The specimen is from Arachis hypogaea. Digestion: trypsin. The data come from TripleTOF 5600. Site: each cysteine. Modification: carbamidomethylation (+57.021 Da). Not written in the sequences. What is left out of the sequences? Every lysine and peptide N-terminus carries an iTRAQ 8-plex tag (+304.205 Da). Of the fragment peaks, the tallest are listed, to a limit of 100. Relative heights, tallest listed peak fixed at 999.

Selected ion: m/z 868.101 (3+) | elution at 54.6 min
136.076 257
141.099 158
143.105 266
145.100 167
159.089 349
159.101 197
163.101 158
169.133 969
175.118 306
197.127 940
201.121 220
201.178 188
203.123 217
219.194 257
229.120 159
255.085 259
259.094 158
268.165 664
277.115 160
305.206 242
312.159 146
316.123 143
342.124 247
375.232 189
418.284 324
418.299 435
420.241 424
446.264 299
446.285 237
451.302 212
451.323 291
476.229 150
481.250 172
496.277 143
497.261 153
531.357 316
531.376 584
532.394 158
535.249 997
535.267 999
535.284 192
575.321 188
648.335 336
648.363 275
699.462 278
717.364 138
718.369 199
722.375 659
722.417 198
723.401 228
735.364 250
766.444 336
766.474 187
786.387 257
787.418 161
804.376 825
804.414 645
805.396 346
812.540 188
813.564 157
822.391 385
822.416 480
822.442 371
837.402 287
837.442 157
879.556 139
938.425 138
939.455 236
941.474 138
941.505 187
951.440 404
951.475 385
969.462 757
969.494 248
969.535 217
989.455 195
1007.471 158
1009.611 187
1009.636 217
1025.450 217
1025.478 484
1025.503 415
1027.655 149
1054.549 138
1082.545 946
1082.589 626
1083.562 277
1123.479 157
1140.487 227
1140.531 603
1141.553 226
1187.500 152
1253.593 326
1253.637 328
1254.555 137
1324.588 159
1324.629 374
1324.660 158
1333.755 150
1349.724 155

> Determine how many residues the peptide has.
Residues: 21.

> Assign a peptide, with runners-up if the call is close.
DDISSFLPVAIDSTDFEASIR
Confidence: 99%

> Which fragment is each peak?
175.118 (y1), 375.232 (y3), 446.264 (y4), 575.321 (y5), 722.375 (y6), 837.402 (y7), 1025.478 (y9), 1140.531 (y10), 1253.593 (y11), 1324.629 (y12), 420.241 (b1), 535.267 (b2), 648.363 (b3), 822.416 (b5), 969.494 (b6), 1349.724 (b10), 1007.471 (y9-H2O), 1123.479 (y10-NH3), 717.364 (b4-H2O), 804.414 (b5-H2O), 951.475 (b6-H2O), 268.165 (int(PVA)), 496.277 (int(PVAID))

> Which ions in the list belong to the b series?
b1, b2, b3, b5, b6 and b10.

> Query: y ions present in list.
y1, y3, y4, y5, y6, y7, y9, y10, y11 and y12.

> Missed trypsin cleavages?
Missed cleavages: none.